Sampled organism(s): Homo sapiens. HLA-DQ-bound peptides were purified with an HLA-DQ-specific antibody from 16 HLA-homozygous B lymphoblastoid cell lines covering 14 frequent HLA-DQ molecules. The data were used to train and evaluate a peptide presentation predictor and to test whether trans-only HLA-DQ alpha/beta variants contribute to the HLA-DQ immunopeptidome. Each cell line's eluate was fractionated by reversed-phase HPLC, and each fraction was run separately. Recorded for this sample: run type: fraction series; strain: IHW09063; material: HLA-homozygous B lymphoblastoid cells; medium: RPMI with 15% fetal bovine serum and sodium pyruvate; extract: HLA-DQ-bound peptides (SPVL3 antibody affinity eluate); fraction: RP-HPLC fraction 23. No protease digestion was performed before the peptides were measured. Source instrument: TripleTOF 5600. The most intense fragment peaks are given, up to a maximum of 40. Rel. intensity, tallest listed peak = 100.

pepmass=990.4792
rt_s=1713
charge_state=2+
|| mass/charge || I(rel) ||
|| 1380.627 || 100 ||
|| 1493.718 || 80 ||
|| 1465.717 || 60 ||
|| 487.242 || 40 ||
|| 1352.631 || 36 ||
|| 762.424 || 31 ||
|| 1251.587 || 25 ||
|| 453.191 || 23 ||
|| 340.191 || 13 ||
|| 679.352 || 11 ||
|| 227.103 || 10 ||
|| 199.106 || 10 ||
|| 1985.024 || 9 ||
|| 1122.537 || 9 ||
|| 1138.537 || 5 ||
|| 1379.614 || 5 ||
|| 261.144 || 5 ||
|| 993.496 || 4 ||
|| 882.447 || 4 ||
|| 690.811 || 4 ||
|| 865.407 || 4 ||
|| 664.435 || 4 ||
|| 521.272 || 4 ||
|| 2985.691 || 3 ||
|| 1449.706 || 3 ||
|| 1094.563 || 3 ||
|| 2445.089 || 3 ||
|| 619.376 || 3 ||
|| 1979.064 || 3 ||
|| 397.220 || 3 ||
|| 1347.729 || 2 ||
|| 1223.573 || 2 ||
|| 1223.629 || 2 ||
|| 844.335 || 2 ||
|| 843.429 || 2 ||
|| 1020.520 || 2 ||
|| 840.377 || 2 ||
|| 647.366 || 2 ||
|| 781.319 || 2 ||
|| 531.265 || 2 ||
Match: LTRLYDCQEEEIPELE
ID confidence: 0.99
Runners-up: -
Modified residues: none | Molecular formula: C85H134N20O32S | Monoisotopic mass: 1978.9194 Da | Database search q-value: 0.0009 | Protein match: Protein phosphatase 1 regulatory subunit 14B (PPP1R14B, Q96C90) | Precursor neutral mass: 1978.944 Da | Order not shown by the fragments: L1-D6, P13-E14, L15-E16
Matched peaks: {"y2 +LE": 261.14, "y4 +PE": 487.24, "b6": 762.42, "b7 +C": 865.41, "b8 +Q": 993.50, "b9 +E": 1122.54, "b10 +E": 1251.59, "b11 +E": 1380.63, "b11²⁺": 690.81, "b12 +I": 1493.72, "a10": 1223.57, "a11": 1352.63, "a12": 1465.72, "internal PE-CO": 199.11, "internal PE": 227.10, "internal EIP": 340.19}